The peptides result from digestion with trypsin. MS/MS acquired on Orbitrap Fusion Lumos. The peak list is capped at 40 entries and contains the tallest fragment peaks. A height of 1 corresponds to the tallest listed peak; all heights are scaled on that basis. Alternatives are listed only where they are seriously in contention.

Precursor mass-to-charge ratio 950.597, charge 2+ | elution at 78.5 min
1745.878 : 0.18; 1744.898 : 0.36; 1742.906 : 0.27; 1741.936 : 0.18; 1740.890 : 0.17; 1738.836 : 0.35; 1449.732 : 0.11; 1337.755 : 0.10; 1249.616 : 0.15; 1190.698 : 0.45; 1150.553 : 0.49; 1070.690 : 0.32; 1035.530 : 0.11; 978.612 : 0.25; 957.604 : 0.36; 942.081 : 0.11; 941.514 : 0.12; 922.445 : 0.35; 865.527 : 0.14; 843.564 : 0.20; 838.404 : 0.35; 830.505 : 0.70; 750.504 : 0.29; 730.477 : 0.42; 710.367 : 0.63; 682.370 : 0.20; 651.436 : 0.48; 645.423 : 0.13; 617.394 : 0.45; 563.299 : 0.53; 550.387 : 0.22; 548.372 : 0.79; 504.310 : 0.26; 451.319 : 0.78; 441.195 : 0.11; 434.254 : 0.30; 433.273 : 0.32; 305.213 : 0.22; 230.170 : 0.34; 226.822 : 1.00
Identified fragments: 451.319 [y1 +K[TMTpro]]; 548.372 [y2 +P]; 830.505 [y5 +PGQ]; 433.273 [b1 +[TMTpro]-Q]; 504.310 [b2 +A]; 617.394 [b3 +L]; 730.477 [b4 +I]; 843.564 [b5 +L]; 957.604 [b6 +N]; 1070.690 [b7 +L]; 942.081 [precursor-17^2]; 305.213 [tag ion]
Possible peptides:
1. [TMTpro]-QALILNLPGQPK[TMTpro], probability 0.99
Modifications: a TMTpro tag on the N-terminus and a TMTpro tag on K12
Calculated mass: 1899.1803 Da
Share of listed intensity explained: 37%
Cleavages seen: 9 of 11
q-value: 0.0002
Another precursor seems to contribute: [TMTpro]-EEFPDLDVTVK[TMTpro], 2+, precursor 950.53. Ions: 550.387 [y2]; 563.299 [b2]; 651.436 [y3]; 710.367 [b3]; 750.504 [y4]; 865.527 [y5]; 922.445 [b5]; 978.612 [y6]; 1035.530 [b6]; 1150.553 [b7]; 1190.698 [y8]; 1337.755 [y9]; 1449.732 [b10]